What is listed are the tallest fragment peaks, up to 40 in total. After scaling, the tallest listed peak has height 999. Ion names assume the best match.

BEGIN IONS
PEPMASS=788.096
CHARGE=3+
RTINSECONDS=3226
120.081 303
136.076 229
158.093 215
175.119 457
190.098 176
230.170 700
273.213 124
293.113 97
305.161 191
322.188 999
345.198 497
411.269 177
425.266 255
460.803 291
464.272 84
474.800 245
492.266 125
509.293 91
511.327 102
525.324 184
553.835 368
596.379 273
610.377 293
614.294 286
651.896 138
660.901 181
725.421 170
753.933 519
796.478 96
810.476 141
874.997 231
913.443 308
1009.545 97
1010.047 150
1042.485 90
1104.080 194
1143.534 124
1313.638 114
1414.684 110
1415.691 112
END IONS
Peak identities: y2 at 322.188, whole tag at 230.170, b10++ at 753.933, b1 at 345.198, y1 at 175.119, b6++ at 553.835, y7 at 913.443, imm F at 120.081, b7++ at 610.377, y4 at 614.294, b3++ at 425.266, b4++ at 474.800, b12++ at 874.997, imm Y at 136.076, y1-NH3 at 158.093, y2-NH3 at 305.161, b5++ at 525.324, b8++ at 660.901, b9++ at 725.421, y15++ 13C at 1010.047, b11++ at 810.476, b8-H2O++ at 651.896, b2 at 492.266, y9 at 1143.534, y11 at 1313.638, y12 13C at 1415.691, y12 at 1414.684, y15++ at 1009.545, int EY at 293.113, y8 at 1042.485, a2 at 464.272
Match: [+229.1629]-DFK[+229.1629]VTGLTEGLEYEFR [0.99]
Chemical formula: C103[13C]8H170N22[15N]2O32
Theoretical neutral mass: 2361.2622 Da
Share of listed intensity explained: 84%
Bonds covered: 14 of 15
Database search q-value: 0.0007
Taxon: Mus musculus
Order not fixed by the main ion series: Y13-E14

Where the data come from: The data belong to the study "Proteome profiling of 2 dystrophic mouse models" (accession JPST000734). The sample analysed here came from Mus musculus. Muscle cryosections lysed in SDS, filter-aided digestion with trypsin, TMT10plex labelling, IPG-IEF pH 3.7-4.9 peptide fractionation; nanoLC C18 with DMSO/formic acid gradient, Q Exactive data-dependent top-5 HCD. Digestion was done with trypsin. Fragmentation: HCD; instrument: Q Exactive.